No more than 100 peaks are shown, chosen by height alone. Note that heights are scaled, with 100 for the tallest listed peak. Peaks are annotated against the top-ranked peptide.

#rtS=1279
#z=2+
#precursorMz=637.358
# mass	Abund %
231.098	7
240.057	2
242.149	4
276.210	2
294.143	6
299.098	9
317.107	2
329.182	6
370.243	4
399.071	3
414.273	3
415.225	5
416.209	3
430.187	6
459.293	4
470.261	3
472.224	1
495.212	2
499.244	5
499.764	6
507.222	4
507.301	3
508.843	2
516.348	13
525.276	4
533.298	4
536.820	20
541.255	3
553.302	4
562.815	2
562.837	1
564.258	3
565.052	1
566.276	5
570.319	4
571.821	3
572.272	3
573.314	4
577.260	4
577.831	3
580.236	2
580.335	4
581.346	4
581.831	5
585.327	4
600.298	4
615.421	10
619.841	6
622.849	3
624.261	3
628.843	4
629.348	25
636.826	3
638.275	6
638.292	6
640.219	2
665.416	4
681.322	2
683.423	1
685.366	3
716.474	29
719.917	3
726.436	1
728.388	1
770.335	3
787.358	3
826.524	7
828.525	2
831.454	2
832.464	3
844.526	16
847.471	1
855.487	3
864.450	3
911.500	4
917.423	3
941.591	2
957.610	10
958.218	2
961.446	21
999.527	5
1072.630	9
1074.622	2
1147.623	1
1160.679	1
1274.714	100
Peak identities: 299.098 [b3-H2O], 317.107 [b3], 329.182 [int QTV], 370.243 [int QIK], 430.187 [b4], 516.348 [y4], 536.820 [y9 2+], 571.821 [y10-NH3 2+], 580.335 [y10 2+], 615.421 [y5], 628.843 [prec-NH3 2+], 716.474 [y6], 826.524 [y7-H2O], 844.526 [y7], 957.610 [y8], 999.527 [b9], 1072.630 [y9]
Proposed sequence: NSDLQTVQIKK [99%]
Modifications: none
Theoretical neutral mass: 1272.7038 Da
Share of listed intensity explained: 31%
Taxon: Flavobacterium johnsoniae
Order taken from the database: Q8-I9

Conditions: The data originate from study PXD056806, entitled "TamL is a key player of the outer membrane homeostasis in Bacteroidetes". Sample organism: Flavobacterium johnsoniae. Experimental condition: medium: CYE medium. The enzyme used for digestion was trypsin. Which instrument? timsTOF Pro.